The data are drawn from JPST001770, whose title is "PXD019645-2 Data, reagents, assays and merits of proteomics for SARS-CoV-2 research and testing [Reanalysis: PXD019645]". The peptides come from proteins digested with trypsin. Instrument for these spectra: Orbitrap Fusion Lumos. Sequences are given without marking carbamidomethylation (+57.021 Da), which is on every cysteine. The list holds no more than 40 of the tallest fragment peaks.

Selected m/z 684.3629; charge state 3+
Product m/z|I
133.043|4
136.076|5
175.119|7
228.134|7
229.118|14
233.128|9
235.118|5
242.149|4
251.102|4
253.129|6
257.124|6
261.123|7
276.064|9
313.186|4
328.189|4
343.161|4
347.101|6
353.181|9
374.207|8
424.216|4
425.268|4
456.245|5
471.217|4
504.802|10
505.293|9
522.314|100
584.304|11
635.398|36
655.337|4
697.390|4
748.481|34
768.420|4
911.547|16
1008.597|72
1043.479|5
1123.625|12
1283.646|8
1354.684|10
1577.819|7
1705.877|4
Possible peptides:
1. IDVQQLACDPYLLPHIR, almost certain
Intensity explained: 94% | Bonds covered: 13 of 16 | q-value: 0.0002 | Measured neutral mass: 2050.067 Da
What each peak is: 175.119 = y1, 522.314 = y4, 635.398 = y5, 748.481 = y6, 911.547 = y7, 1008.597 = y8, 504.802 = y8++, 1123.625 = y9, 1283.646 = y10, 1354.684 = y11, 229.118 = b2, 328.189 = b3, 456.245 = b4, 584.304 = b5, 697.390 = b6, 768.420 = b7, 1043.479 = b9, 505.293 = y4-NH3, 1577.819 = y13-H2O, 1705.877 = y14-H2O, 228.134 = internal-VQ, 233.128 = internal-PY-CO, 235.118 = internal-PH, 242.149 = internal-QL, 257.124 = internal-QQ, 261.123 = internal-PY, 276.064 = internal-CD, 313.186 = internal-QLA, 343.161 = internal-DVQ, 347.101 = internal-ACD, 374.207 = internal-PYL, 471.217 = internal-DVQQ, 133.043 = imm(C(cam)), 136.076 = imm(Y)